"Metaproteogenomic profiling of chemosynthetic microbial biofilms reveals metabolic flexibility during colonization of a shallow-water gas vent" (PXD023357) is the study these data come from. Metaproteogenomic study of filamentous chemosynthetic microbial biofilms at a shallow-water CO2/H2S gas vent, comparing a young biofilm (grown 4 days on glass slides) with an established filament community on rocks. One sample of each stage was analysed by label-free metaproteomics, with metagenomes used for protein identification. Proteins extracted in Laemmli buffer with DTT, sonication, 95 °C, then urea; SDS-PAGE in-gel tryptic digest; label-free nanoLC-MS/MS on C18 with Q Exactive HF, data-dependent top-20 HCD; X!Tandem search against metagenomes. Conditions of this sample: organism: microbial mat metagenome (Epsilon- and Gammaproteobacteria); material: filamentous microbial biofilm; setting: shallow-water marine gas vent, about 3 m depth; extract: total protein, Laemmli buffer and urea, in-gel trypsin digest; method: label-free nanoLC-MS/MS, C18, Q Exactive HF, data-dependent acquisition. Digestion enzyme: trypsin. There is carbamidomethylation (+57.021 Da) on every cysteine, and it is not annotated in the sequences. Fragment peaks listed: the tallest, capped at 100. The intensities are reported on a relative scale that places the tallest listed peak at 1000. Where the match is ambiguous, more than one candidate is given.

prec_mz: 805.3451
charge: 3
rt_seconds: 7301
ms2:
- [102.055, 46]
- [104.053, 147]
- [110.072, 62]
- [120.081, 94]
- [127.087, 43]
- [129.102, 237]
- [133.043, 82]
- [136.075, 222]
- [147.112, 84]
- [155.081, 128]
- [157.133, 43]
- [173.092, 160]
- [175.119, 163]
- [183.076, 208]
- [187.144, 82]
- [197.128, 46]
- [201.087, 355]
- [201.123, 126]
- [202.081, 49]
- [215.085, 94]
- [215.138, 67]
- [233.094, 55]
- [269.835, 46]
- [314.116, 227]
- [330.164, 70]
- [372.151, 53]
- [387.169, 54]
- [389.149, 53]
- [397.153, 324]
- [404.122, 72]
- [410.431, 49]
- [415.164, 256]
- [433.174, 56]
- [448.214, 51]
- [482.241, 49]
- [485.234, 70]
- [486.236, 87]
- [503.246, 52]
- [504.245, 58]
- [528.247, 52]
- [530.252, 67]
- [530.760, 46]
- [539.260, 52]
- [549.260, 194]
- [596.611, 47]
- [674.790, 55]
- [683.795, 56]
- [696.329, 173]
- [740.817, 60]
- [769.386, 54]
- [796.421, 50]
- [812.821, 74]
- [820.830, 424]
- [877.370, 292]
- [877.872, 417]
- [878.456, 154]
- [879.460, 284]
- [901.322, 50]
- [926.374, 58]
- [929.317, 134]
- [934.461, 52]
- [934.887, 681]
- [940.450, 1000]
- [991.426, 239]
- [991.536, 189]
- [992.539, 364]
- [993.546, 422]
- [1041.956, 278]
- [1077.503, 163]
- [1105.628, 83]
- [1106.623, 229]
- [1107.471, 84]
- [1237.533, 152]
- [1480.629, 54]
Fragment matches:
| m/z | ion |
|---|---|
| 175.119 | y1 +R |
| 448.214 | y4 +GSE |
| 549.260 | y5 +T |
| 696.329 | y6 +F |
| 940.450 | y8 +PF |
| 1077.503 | y9 +H |
| 539.260 | y9(2+) |
| 1237.533 | y10 +C |
| 683.795 | y11(2+) +E |
| 1480.629 | y12 +N |
| 740.817 | y12(2+) |
| 820.830 | y13(2+) +C |
| 877.370 | y14(2+) +I |
| 934.887 | y15(2+) +D |
| 991.426 | y16(2+) +I |
| 1041.956 | y17(2+) +T |
| 1107.471 | y18(2+) +M |
| 201.087 | b2 +AE |
| 433.174 | b4 +MT |
| 530.252 | y9-H2O(2+) |
| 674.790 | y11-H2O(2+) |
| 926.374 | y15-NH3(2+) |
| 183.076 | b2-H2O |
| 314.116 | b3-H2O |
| 415.164 | b4-H2O |
| 528.247 | b5-H2O |
| 173.092 | a2 |
| 187.144 | int(TI-CO) |
| 197.128 | int(TI-H2O) |
| 215.085 | int(MT-H2O) |
| 215.138 | int(TI) |
| 233.094 | int(MT) |
| 330.164 | int(TID) |
| 389.149 | int(DIC) |
| 404.122 | int(CNE) |
| 102.055 | immonium E |
| 104.053 | immonium M |
| 110.072 | immonium H |
| 120.081 | immonium F |
| 133.043 | immonium C(cam) |
| 877.872 | y14(2+) 13C |
Shortlist:
1. AEMTIDICNECHPFFTGSER, 0.98
Modified residues: only the fixed ones | Chemical formula: C101H152N28O35S3 | Calculated monoisotopic mass: 2413.0137 Da | Share of listed intensity explained: 64% | Backbone bonds with an ion: 15 of 19 | Residues whose order the peaks leave open: A1-E2, P13-F14, G17-E19